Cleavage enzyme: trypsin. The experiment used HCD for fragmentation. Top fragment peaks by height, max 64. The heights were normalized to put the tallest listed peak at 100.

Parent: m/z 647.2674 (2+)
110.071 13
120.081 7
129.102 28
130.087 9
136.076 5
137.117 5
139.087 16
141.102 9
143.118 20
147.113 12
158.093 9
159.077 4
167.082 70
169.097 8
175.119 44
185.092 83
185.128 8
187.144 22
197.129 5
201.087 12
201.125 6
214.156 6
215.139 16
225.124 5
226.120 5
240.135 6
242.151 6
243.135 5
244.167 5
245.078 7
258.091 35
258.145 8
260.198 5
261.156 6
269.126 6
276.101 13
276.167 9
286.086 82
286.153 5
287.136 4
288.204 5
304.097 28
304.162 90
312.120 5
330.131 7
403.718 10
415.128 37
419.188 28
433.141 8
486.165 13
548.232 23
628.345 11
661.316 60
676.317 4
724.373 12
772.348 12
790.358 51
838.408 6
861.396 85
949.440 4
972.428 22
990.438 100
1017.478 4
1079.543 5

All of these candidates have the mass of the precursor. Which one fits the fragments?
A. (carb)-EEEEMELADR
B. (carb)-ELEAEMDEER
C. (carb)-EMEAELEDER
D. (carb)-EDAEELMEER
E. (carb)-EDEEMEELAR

Choice C ((carb)-EMEAELEDER). How many b and y ions match? 1 for A, 3 for B, 10 for C, 2 for D and 1 for E.

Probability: 99%
What each peak is:
158.093 y1-NH3
175.119 y1
201.087 int. EA
215.139 int. EL-CO
225.124 int. EL-H2O
243.135 int. EL
245.078 int. ED
276.101 a2
286.086 b2-H2O
286.153 y2-H2O
287.136 y2-NH3
304.097 b2
304.162 y2
312.120 int. EAE-H2O
330.131 int. EAE
415.128 b3-H2O
419.188 y3
433.141 b3
486.165 b4-H2O
548.232 y4
661.316 y5
772.348 y6-H2O
790.358 y6
861.396 y7
972.428 y8-H2O
990.438 y8